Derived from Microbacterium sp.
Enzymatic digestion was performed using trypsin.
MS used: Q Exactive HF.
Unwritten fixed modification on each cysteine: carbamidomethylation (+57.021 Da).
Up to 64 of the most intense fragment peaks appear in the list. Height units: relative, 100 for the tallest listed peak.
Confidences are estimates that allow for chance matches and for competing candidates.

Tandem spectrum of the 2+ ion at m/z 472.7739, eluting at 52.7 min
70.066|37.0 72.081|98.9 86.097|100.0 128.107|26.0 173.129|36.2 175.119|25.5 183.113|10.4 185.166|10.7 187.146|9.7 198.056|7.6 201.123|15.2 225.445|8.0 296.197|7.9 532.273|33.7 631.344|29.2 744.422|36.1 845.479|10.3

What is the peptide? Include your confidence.
VTLVDLER (confidence 99%)

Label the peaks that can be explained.
y(1) 175.119, y(4) 532.273, y(5) 631.344, y(6) 744.422, y(7) 845.479, b(2) 201.123, b(2)-H2O 183.113, b(3)-H2O 296.197, a(2) 173.129, imm. V 72.081, imm. L/I 86.097

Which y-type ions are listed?
y1, y4, y5, y6 and y7.